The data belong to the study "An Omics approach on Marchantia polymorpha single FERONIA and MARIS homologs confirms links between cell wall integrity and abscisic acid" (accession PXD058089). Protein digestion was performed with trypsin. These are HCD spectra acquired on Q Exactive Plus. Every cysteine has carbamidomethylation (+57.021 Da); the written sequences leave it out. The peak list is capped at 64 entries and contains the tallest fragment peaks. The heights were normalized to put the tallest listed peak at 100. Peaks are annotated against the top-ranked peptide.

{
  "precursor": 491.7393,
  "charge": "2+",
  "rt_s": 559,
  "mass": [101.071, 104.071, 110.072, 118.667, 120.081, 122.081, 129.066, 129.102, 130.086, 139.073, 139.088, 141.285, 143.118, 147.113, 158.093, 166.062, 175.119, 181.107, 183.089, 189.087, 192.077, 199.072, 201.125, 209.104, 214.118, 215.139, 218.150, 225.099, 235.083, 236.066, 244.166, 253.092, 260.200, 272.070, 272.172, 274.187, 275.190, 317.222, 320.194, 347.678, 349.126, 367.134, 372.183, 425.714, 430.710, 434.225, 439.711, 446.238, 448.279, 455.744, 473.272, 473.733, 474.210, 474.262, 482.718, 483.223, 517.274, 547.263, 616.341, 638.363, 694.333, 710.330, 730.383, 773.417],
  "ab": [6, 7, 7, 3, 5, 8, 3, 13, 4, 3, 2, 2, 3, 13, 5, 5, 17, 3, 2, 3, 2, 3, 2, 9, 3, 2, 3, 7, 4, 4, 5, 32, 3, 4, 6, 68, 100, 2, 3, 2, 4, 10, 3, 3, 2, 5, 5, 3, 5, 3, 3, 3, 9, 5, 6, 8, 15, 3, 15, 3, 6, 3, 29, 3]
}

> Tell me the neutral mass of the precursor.
981.464 Da = 2 × (m/z − 1.00728).

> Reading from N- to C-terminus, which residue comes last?
Arginine, written R.

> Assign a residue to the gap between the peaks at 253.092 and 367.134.
The interval measures 114.042 and matches asparagine (N), residue mass 114.043.

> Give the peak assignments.
y1+ +R: 175.119
y4+ +EAA: 446.238
y5+ +A: 517.274
y6+ +V: 616.341
y7+ +N: 730.383
y8++ +H: 434.225
b2+ +DH: 253.092
b3+ +N: 367.134
y1-NH3+: 158.093
y8-NH3++: 425.714
b2-H2O+: 235.083
b3-H2O+: 349.126
a2+: 225.099
prec-NH3++: 483.223
imm. H: 110.072

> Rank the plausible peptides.
  DHNVAEAAR (confidence 0.99)

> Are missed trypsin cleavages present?
There are none.